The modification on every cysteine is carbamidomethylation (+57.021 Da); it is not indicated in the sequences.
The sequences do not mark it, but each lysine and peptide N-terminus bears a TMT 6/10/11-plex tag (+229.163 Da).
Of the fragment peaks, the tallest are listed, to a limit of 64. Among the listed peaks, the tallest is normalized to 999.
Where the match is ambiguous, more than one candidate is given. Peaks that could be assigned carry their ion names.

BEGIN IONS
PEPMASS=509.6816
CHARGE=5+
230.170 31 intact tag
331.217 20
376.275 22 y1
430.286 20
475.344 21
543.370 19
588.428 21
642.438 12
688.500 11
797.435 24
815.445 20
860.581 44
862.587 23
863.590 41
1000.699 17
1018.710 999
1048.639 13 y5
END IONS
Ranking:
1. ADDKETCFAEEGKK | 60%
Precursor neutral mass: 2543.372 Da

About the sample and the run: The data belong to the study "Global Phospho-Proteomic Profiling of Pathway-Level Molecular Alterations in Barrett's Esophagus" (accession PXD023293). Source organism: Homo sapiens. Recorded for this sample: material: esophageal biopsy; multiplexed: Barrett's esophagus, paired adjacent normal and non-Barrett's control biopsies. Protease: trypsin. Source instrument: Q Exactive HF-X. Peaks come from MaxQuant's processed lists, in which most multiply charged fragments are given as 1+.